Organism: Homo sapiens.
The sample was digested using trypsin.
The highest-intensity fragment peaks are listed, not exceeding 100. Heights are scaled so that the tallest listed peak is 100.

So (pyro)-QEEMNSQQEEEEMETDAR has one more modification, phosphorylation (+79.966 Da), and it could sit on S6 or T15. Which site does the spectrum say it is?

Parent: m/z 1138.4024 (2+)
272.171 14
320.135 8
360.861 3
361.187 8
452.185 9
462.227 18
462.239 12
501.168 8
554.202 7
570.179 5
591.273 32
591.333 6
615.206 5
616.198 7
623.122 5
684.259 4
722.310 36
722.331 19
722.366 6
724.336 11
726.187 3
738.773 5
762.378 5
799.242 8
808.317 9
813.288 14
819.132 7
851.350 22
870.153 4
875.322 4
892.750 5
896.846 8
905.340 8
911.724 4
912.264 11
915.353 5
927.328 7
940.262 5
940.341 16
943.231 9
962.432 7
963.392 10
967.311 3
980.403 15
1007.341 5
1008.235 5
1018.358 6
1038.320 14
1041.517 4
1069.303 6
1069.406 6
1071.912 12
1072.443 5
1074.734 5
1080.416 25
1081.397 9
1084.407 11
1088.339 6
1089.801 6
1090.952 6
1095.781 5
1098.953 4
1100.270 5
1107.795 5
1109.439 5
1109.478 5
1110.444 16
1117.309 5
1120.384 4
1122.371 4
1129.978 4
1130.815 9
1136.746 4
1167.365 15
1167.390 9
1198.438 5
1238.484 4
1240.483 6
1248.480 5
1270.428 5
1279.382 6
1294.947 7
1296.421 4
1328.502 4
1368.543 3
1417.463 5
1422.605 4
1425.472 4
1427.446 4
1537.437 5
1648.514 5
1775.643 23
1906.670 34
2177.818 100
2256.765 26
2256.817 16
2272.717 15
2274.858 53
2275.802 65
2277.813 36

Position of the modification: S6. Written out: (pyro)-QEEMNS(ph)QQEEEEMETDAR. Take y5 at 591.273, y6 at 722.310 and y7 at 851.350: this evidence fits S6 and not T15.

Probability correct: 0.99
Marked peaks:
361.187 y3
462.227 y4
501.168 b4
591.273 y5
615.206 b5
722.310 y6
851.350 y7
940.341 b8-H3PO4
963.392 y8-NH3
980.403 y8
1018.358 y16^2
1038.320 b8
1069.406 b9-H3PO4
1109.439 y9
1167.365 b9
1198.438 b10-H3PO4
1238.484 y10
1279.382 b10-NH3
1296.421 b10
1425.472 b11
1537.437 b12-NH3
1775.643 y14
1906.670 y15
2275.802 precursor